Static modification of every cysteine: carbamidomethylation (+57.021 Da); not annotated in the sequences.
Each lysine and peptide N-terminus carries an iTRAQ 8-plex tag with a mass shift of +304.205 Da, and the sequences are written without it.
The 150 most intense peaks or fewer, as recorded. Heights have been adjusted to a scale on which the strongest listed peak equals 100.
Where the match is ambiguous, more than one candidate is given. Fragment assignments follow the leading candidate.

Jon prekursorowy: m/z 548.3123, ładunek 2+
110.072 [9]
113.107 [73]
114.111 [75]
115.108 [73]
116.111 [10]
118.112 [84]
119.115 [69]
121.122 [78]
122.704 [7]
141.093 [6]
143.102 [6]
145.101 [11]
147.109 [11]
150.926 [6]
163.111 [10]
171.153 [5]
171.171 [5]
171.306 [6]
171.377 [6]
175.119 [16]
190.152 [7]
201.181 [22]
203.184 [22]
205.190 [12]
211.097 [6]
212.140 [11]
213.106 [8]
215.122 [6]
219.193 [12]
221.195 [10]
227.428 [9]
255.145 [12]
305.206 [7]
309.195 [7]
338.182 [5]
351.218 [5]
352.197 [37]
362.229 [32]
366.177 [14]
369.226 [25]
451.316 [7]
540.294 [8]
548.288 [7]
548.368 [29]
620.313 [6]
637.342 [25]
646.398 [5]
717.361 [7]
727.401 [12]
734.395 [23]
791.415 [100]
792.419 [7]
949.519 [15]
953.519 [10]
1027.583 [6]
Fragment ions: 175.119 y1 +R | 369.226 y3 +PP | 540.294 y5 +GN | 637.342 y6 +P | 734.395 y7 +P | 362.229 b1 +G | 727.401 b5 | 255.145 y2-NH3 | 352.197 y3-NH3 | 620.313 y6-NH3 | 717.361 y7-NH3 | 366.177 int(PPGN) | 113.107 tag reporter | 114.111 tag reporter | 115.108 tag reporter | 116.111 tag reporter | 118.112 tag reporter | 119.115 tag reporter | 121.122 tag reporter
Best hit: GPPGNPPR (0.98)
Chemical formula: C41[13C]7H78N15[15N]O13
Matched intensity: 62%
Bonds covered: 5 of 7
Taxon: Capra hircus

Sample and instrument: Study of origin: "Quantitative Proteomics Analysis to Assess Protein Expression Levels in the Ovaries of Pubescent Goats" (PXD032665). The sample was taken from Capra hircus. Experimental condition: strain: Anhui white goat; material: ovary; itraq mix: prepubertal and pubertal ovaries. Proteins were subjected to digestion with trypsin. Tandem mass spectra were obtained on Q Exactive HF.